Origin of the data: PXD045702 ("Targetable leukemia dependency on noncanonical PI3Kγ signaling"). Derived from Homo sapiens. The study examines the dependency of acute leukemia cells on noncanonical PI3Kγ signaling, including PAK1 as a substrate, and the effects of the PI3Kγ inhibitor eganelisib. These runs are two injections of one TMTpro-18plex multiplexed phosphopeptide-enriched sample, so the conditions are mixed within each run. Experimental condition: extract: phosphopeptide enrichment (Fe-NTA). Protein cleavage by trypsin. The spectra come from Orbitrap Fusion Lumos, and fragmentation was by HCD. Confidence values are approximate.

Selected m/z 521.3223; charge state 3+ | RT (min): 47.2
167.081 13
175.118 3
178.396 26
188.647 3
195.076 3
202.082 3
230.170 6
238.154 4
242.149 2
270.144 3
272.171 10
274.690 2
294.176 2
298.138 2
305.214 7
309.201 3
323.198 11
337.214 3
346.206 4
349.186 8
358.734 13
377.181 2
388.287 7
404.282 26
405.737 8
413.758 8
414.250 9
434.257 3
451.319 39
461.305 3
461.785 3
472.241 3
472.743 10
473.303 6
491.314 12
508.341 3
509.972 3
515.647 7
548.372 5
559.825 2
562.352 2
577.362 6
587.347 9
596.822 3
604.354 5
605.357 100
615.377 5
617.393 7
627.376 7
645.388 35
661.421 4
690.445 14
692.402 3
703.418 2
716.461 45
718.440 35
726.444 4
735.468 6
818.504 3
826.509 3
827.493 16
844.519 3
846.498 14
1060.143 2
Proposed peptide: (+304.21)-VSNLQVS(-18.01)PK(+304.21)
P(correct): 90%
PTMs: a TMTpro tag on the N-terminus, dehydration on S7 and a TMTpro tag on K9
Molecular formula: C58[13C]14H122N14[15N]4O19
Mass error: -2.2 ppm
Bond coverage: 8 of 8
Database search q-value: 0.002
Species: Homo sapiens
Neutral mass: 1560.945 Da
Order taken from the database: none
Peaks accounted for: {"605.36": "b3+", "716.46": "y4+", "451.32": "y1+", "718.44": "b4+", "404.28": "b1+", "827.49": "y5-NH3+", "690.45": "a4+", "846.50": "b5+", "167.08": "S(-18.01)P internal", "358.73": "y4++", "491.31": "b2+", "587.35": "b3-H2O+", "414.25": "y5-NH3++", "413.76": "y5-H2O++", "305.21": "cleaved tag", "515.65": "precursor-NH3+++", "617.39": "y3+", "577.36": "a3+", "473.30": "b2-H2O+", "548.37": "y2+", "844.52": "y5+", "826.51": "y5-H2O+", "818.50": "a5+", "202.08": "SN internal", "309.20": "y3++", "274.69": "y2++", "242.15": "LQ internal"}